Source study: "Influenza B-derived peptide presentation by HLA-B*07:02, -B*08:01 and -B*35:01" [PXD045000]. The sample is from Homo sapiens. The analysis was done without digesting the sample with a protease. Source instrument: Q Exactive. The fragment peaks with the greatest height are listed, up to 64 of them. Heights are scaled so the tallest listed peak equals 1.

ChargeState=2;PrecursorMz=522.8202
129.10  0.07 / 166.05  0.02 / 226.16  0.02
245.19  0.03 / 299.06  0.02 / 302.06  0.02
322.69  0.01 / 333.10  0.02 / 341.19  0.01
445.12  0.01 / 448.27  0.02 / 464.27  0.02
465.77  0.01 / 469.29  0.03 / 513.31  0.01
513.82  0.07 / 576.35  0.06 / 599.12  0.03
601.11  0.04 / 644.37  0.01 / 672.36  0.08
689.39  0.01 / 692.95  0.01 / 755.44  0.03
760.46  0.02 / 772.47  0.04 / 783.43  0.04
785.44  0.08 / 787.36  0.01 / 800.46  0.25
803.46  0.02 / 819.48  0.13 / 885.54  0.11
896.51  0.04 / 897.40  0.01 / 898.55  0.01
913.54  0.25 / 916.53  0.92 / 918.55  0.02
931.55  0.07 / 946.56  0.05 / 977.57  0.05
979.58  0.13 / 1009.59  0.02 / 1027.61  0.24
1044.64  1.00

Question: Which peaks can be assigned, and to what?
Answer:
226.16 b2
245.19 y2
341.19 int. PSR
448.27 b8-H2O++
469.29 b4
513.82 precursor-H2O++
576.35 y5
672.36 int. PSRPPH
783.43 b7-NH3
800.46 b7
819.48 y7
885.54 a8
896.51 b8-NH3
913.54 b8
916.53 y8
1044.64 precursor

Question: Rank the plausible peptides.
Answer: KPSRPPHLL
Probability: 0.99

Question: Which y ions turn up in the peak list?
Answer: y2, y5, y7 and y8.